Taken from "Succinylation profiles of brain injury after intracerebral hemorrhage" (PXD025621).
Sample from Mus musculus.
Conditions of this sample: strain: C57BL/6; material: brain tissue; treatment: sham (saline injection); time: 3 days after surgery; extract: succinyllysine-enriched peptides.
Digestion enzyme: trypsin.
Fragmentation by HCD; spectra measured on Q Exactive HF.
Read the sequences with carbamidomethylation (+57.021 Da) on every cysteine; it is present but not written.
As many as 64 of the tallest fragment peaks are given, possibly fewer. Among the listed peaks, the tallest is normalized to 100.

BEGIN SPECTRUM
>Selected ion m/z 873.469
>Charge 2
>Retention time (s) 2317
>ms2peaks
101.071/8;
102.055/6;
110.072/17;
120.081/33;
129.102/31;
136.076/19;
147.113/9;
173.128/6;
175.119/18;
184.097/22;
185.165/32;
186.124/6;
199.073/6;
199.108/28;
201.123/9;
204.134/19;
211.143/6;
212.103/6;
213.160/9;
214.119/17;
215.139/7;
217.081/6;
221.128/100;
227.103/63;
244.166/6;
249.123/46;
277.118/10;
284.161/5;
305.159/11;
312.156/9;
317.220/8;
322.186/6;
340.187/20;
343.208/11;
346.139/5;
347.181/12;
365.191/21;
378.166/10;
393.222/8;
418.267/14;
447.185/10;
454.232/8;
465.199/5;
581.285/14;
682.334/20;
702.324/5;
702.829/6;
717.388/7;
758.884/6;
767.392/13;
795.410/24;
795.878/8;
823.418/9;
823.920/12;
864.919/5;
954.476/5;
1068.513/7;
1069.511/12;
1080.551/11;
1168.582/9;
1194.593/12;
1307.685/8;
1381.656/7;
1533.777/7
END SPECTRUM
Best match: VIPELNGK(succ)LTGMAFR (99%)
Elemental formula: C78H128N20O23S
Theoretical neutral mass: 1744.9182 Da
Explained intensity: 30%
Backbone bonds with an ion: 11 of 14
Ion assignments: [(102.06, "E immonium"), (120.08, "F immonium"), (175.12, "y1"), (185.17, "a2"), (213.16, "b2"), (305.16, "y2-17"), (322.19, "y2"), (340.19, "int IPE"), (393.22, "y3"), (454.23, "int PELN"), (581.29, "y5"), (682.33, "y6"), (758.88, "y13-17^2+"), (767.39, "y13^2+"), (795.41, "y7"), (823.92, "y14^2+"), (1080.55, "y9"), (1194.59, "y10"), (1307.69, "y11"), (1533.78, "y13")]